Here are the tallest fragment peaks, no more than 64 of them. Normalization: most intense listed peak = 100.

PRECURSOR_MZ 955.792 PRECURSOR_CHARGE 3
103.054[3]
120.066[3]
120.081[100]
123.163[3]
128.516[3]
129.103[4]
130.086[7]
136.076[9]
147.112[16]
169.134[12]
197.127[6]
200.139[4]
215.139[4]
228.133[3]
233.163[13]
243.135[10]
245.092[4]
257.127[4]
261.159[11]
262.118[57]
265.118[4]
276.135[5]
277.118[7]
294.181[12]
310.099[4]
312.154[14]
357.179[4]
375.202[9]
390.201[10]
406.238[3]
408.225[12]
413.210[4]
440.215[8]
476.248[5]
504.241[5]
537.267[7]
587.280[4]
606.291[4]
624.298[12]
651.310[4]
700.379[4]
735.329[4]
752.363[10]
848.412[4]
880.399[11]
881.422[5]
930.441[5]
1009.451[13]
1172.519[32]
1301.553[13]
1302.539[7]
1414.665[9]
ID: FNIEFITPVDGAFLEYEQQSENFK
Estimated confidence: high, 99%
Molecular formula: C133H189N29O42 | Bond coverage: 15 of 23 | Protein: DNA-directed RNA polymerase subunit epsilon (rpoY, O31718) | Position in protein: 42-65 | Precursor neutral mass: 2864.354 Da | Order taken from the database: F1-N2, I6-F13
Peak assignments:
  120.081 Imm-F
  129.103 y1-H2O+
  130.086 y1-NH3+
  136.076 Imm-Y
  147.112 y1+
  169.134 PV-CO internal
  197.127 PV internal
  200.139 NI-CO internal
  215.139 IT internal
  228.133 NI internal
  233.163 FI-CO internal
  243.135 IE internal
  245.092 b2-NH3+
  261.159 FI internal
  262.118 b2+
  276.135 GAF internal
  277.118 EF internal
  294.181 y2+
  312.154 PVD internal
  357.179 NIE internal
  375.202 b3+
  390.201 IEF internal
  408.225 y3+
  440.215 PVDGA internal
  476.248 a4+
  504.241 b4+
  537.267 y4+
  587.280 PVDGAF internal
  606.291 y5-H2O+
  624.298 y5+
  651.310 b5+
  735.329 y6-NH3+
  752.363 y6+
  848.412 b7-NH3+
  880.399 y7+
  1009.451 y8+
  1172.519 y9+
  1301.553 y10+
  1414.665 y11+

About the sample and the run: The sample derives from Bacillus subtilis subsp. subtilis str. 168. The sample: strain: 168. Proteins were digested with trypsin. The instrument in this experiment was Q Exactive.